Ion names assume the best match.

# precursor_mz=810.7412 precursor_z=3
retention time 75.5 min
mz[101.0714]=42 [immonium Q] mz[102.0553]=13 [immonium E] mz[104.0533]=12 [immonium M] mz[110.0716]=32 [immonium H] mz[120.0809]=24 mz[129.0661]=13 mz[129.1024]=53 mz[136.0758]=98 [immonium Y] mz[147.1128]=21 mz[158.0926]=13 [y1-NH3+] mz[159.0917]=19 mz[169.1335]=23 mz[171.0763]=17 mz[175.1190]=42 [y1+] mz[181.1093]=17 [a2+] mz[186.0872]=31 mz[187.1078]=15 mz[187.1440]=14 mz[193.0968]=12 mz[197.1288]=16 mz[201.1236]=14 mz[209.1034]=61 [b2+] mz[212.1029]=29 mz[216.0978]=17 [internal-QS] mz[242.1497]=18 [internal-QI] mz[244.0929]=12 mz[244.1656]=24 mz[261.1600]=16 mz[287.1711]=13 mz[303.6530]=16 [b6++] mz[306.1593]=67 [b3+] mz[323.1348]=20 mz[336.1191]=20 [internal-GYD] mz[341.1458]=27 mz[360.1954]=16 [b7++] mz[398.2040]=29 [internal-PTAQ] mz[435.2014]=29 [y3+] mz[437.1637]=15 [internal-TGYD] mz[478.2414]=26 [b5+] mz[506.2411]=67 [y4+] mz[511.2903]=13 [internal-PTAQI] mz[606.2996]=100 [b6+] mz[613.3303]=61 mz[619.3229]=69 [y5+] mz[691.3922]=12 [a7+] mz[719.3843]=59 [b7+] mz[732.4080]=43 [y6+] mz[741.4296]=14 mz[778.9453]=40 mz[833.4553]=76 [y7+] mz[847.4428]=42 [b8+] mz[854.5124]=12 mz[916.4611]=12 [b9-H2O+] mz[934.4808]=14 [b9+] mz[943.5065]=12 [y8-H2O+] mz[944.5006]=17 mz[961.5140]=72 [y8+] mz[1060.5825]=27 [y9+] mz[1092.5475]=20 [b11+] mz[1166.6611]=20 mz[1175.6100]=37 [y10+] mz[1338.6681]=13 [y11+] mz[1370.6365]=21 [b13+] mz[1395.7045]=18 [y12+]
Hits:
- HAPTAQIQSTGYDVQTLIAEMR (99%)
Modified residues: none
Matched intensity: 69%
Bond coverage: 18 of 21
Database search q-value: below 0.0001
Protein match: Ergic53, isoform A (ergic53, Q9V3A8)
Position in protein: 422-443

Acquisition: Sample from Drosophila melanogaster. The digestion used trypsin. These are HCD spectra acquired on Q Exactive.